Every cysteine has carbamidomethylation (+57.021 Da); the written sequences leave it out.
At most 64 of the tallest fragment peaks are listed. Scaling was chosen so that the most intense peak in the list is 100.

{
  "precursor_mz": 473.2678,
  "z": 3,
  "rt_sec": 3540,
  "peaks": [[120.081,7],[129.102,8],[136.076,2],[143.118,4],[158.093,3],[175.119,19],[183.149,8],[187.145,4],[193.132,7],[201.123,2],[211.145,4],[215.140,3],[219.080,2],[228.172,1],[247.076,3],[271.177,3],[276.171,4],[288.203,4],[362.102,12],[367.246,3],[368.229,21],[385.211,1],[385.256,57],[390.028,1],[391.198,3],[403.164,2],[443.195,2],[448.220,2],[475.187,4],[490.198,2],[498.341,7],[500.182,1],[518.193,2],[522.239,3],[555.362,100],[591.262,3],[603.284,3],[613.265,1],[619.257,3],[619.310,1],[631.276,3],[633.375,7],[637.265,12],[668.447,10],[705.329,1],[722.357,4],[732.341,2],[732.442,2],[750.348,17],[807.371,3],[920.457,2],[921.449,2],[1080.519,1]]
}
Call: FKDMDLIGIPIR
Probability correct: 50%
Next best: FKDMDLIGLPIR, 50%
The sequence fits with Ile and with Leu.
Measured neutral mass: 1416.782 Da
Annotation (best match):
F immonium	120.081
y1-NH3+	158.093
y1+	175.119
int. IP-CO	183.149
y3++	193.132
int. IP	211.145
int. DM-CO	219.080
int. DM	247.076
y2-NH3+	271.177
b2+	276.171
y2+	288.203
int. DMD	362.102
y3-H2O+	367.246
y3-NH3+	368.229
y3+	385.256
b3+	391.198
int. DMDL	475.187
int. KDMD	490.198
y4+	498.341
b4+	522.239
y5+	555.362
b5-H2O+	619.257
b5+	637.265
y6+	668.447
a6+	722.357
b6-H2O+	732.341
b6+	750.348
b8+	920.457

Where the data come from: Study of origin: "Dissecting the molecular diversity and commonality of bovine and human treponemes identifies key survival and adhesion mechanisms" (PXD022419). The sample: organism: Treponema phagedenis; material: cell pellet. Digest: trypsin. What were the spectra measured on? Q Exactive.